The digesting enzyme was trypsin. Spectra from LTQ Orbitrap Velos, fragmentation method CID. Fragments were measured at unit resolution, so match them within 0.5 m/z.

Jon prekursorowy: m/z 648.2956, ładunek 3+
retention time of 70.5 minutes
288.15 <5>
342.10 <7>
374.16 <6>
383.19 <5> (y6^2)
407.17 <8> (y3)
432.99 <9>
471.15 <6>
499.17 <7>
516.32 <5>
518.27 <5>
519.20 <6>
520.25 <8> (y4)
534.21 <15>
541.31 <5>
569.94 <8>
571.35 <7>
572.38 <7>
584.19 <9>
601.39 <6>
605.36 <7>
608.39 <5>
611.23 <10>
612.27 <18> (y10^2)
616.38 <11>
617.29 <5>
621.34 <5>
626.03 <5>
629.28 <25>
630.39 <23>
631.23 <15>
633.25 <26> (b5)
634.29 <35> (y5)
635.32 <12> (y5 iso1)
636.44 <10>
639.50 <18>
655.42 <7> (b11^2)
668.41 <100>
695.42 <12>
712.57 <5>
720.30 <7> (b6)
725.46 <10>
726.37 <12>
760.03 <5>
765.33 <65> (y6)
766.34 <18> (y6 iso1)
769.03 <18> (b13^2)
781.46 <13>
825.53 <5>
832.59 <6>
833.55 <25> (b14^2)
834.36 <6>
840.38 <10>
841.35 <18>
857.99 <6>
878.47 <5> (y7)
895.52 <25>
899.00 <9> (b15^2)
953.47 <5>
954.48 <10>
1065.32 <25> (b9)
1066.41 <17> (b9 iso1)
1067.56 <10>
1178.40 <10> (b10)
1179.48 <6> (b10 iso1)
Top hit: YIENISDDDIMNLEMK 99%
Elemental formula: C82H131N19O31S2
Theoretical neutral mass: 1941.8700 Da
Mass error: -2.6 ppm
Intensity explained: 39%
Bond coverage: 9 of 15
Order not shown by the fragments: Y1-I5